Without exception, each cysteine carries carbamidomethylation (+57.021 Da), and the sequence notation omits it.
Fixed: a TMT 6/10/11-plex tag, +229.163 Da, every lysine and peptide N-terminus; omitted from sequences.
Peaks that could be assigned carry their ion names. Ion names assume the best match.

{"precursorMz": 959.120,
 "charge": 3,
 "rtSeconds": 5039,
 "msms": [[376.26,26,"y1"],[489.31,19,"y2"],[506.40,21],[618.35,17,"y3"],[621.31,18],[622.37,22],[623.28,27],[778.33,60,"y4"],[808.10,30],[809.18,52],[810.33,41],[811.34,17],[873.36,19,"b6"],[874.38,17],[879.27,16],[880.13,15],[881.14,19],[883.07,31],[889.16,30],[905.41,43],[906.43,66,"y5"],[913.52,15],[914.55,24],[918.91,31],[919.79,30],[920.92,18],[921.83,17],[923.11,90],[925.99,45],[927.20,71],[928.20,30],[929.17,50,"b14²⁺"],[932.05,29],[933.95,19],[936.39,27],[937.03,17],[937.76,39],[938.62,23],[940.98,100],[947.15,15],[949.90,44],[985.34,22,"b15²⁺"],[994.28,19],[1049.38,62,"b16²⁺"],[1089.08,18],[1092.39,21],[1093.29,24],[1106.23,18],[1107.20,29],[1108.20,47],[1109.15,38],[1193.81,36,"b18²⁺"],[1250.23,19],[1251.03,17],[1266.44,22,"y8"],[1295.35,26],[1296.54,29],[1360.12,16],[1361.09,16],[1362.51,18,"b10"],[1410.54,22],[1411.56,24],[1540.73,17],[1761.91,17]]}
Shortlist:
1) ARESAESESWSCSCIQCELK, 99%
Modified residues: only the fixed ones
Molecular formula: C112[13C]8H193N31[15N]2O42S3
Calculated mass: 2874.3352 Da
Explained intensity: 22%
Cleavages seen: 9 of 19
Organism: Homo sapiens
Observed mass: 2874.338 Da
Order not fixed by the main ion series: A1-E6, S7-W10, S11-C12, S13-C14

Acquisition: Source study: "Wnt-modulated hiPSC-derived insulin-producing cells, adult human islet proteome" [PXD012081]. The material is from Homo sapiens. Conditions of this sample: run type: fraction series; material: hiPSC-derived pancreatic endocrine cells and adult pancreatic islets (mixed in TMT pool); extract: basic pH reversed-phase peptide fraction. The proteins underwent trypsin digestion. Fragmentation was carried out by CID, with Orbitrap Fusion as the instrument. Fragments were measured at unit resolution, so match them within 0.5 m/z.